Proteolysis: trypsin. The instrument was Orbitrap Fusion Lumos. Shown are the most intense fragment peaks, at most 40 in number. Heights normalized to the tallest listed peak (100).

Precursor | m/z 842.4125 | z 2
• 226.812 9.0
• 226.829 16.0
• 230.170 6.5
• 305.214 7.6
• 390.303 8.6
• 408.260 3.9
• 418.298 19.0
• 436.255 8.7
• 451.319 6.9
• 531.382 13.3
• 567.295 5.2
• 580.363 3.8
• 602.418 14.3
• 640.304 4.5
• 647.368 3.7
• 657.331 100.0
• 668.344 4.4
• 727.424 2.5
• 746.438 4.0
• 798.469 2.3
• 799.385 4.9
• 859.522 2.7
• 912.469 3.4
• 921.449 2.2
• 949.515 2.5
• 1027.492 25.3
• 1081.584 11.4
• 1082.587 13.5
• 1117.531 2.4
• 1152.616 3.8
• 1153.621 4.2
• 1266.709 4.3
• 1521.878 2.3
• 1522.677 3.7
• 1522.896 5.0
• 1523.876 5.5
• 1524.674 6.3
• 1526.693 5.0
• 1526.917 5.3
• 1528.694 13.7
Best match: [+304.2071]-MMTMLDPANAER
Match confidence: very high
Alternatives: nothing close
Modifications: a TMTpro tag on the N-terminus | Chemical formula: C63[13C]7H119N17[15N]2O22S3 | Cleavages seen: 6 of 11 | Precursor neutral mass: 1682.810 Da
Fragment assignments:
• 226.812 9.0 "unassigned"
• 226.829 16.0 "unassigned"
• 230.170 6.5 "unassigned"
• 305.214 7.6 "intact tag"
• 390.303 8.6 "unassigned"
• 408.260 3.9 "a1"
• 418.298 19.0 "unassigned"
• 436.255 8.7 "b1"
• 451.319 6.9 "unassigned"
• 531.382 13.3 "unassigned"
• 567.295 5.2 "b2"
• 580.363 3.8 "unassigned"
• 602.418 14.3 "unassigned"
• 640.304 4.5 "y6-NH3"
• 647.368 3.7 "unassigned"
• 657.331 100.0 "y6"
• 668.344 4.4 "b3"
• 727.424 2.5 "unassigned"
• 746.438 4.0 "unassigned"
• 798.469 2.3 "unassigned"
• 799.385 4.9 "b4"
• 859.522 2.7 "unassigned"
• 912.469 3.4 "b5"
• 921.449 2.2 "unassigned"
• 949.515 2.5 "unassigned"
• 1027.492 25.3 "b6"
• 1081.584 11.4 "unassigned"
• 1082.587 13.5 "unassigned"
• 1117.531 2.4 "y10"
• 1152.616 3.8 "unassigned"
• 1153.621 4.2 "unassigned"
• 1266.709 4.3 "unassigned"
• 1521.878 2.3 "unassigned"
• 1522.677 3.7 "unassigned"
• 1522.896 5.0 "unassigned"
• 1523.876 5.5 "unassigned"
• 1524.674 6.3 "unassigned"
• 1526.693 5.0 "unassigned"
• 1526.917 5.3 "unassigned"
• 1528.694 13.7 "unassigned"
Likely co-fragmented peptide: [+304.2071]-ILAPGEAFEK[+304.2071], charge 2, m/z 842.00; its peaks: y1 451.319, b2 531.382, y2 580.363, b3 602.418, y4 798.469, y7 1081.584, y8 1152.616